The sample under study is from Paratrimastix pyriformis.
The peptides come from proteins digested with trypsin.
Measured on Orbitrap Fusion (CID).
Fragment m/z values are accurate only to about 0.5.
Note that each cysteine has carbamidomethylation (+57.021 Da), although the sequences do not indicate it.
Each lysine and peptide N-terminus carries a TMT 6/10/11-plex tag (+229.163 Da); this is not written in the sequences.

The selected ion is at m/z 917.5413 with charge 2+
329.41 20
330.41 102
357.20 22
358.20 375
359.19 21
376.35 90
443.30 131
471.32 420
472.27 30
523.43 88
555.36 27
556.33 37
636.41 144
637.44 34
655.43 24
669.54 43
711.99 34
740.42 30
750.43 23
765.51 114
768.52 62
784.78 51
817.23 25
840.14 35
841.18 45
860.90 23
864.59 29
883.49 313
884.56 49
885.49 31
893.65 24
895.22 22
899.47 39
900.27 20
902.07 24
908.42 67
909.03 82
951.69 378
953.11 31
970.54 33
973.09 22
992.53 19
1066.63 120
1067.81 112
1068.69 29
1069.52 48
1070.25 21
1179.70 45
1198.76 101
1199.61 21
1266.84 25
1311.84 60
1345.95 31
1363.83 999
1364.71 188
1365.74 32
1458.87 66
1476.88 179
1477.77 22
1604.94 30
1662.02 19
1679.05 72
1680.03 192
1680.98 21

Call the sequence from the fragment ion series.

Given a precursor m/z of 917.5413 and a charge of 2+, the neutral mass equals 1833.068 Da.

y series, read from the C-terminus, beginning at water plus a proton (19.018):
y1 376.35: +357.33 = K(+229.16)
y2 523.43: +147.08 = F
y3 636.41: +112.98 = L/I
y4 765.51: +129.10 = E
y5 864.59: +99.08 = V
y6 951.69: +87.10 = S
y7 1066.63: +114.94 = D
y8 1179.70: +113.07 = L/I
y9 1266.84: +87.14 = S
y10 1363.83: +96.99 = P
y11 1476.88: +113.05 = L/I
What is left from the last y ion to MH+: 357.20 = Q with the terminal +229.16

b series, read from the N-terminus, starting from a proton (1.007):
b1 358.20: +357.19 = Q with the terminal +229.16
b2 471.32: +113.12 = L/I
b4 655.43: +184.11 = possibly A + L/I, or P + S
b5 768.52: +113.09 = L/I
b6 883.49: +114.97 = D
b7 970.54: +87.05 = S
b8 1069.52: +98.98 = V
b9 1198.76: +129.24 = E
b10 1311.84: +113.08 = L/I
Whole peptide (MH+, less water) minus the last b ion: 504.22 = possibly F + K(+229.16), or K(+229.16) + M(+15.99)

The peptide in the match is QIPSIDSVELFK, at 1833.065 Da by calculation. The ladders do not distinguish L from I.

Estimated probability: 99%
Fragment matches:
376.35  y1
523.43  y2
636.41  y3
765.51  y4
864.59  y5
951.69  y6
1066.63  y7
1179.70  y8
1266.84  y9
1363.83  y10
1476.88  y11
358.20  b1
471.32  b2
655.43  b4
768.52  b5
883.49  b6
970.54  b7
1069.52  b8
1198.76  b9
1311.84  b10
750.43  b5-H2O
330.41  a1
443.30  a2
472.27  b2 isotope
884.56  b6 isotope
1199.61  b9 isotope
1364.71  y10 isotope
1477.77  y11 isotope